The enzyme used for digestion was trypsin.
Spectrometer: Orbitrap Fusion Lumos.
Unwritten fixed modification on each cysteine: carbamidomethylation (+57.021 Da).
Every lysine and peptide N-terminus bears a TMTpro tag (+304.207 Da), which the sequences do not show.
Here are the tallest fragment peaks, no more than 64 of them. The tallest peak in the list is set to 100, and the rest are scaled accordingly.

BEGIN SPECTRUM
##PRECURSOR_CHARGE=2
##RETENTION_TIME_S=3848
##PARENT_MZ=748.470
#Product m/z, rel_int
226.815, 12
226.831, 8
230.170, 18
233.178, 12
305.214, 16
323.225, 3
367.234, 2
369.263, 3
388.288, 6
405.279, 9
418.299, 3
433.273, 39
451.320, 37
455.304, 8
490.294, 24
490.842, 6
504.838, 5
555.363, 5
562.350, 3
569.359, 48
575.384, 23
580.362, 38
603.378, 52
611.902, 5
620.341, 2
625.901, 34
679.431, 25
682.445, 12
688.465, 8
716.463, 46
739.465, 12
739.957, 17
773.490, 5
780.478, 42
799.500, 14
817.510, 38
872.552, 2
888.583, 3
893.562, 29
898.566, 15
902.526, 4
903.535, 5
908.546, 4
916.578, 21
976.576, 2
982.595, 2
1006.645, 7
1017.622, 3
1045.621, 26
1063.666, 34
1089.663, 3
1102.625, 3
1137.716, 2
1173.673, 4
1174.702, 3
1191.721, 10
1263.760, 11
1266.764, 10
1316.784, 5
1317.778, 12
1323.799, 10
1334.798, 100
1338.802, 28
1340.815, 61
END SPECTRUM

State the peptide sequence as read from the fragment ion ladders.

Precursor (2+) at m/z 748.470: neutral mass 1494.925 Da.

The y series goes from the C-terminus, and its starting value is water plus a proton (19.018):
y1 451.320: +432.302 = K(+304.21)
y2 580.362: +129.042 = E
y3 679.431: +99.069 = V
y4 780.478: +101.047 = T
y5 893.562: +113.084 = L/I
y6 1006.645: +113.083 = L/I
y7 1063.666: +57.021 = G
The gap from the last y ion to the whole peptide (MH+) is 432.27, which corresponds to Q with the terminal +304.21

b ladder from the N-terminus, baseline proton = 1.007:
b1 433.273: +432.266 = Q with the terminal +304.21
b2 490.294: +57.021 = G
b3 603.378: +113.084 = L/I
b4 716.463: +113.085 = L/I
b5 817.510: +101.047 = T
b6 916.578: +99.068 = V
b7 1045.621: +129.043 = E
Whole peptide (MH+, less water) minus the last b ion: 432.30 = K(+304.21)

The matched peptide is QGLLTVEK, calculated mass 1494.927 Da. Caveat: nothing in these steps tells L from I.

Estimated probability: 99%
Peak annotations:
305.214  tag ion
405.279  a1
433.273  b1
451.320  y1
490.294  b2
562.350  y2-H2O
575.384  a3
580.362  y2
603.378  b3
679.431  y3
688.465  a4
716.463  b4
739.465  precursor-H2O++
739.957  precursor-NH3++
780.478  y4
799.500  b5-H2O
817.510  b5
888.583  a6
893.562  y5
898.566  b6-H2O
916.578  b6
1006.645  y6
1017.622  a7
1045.621  b7
1063.666  y7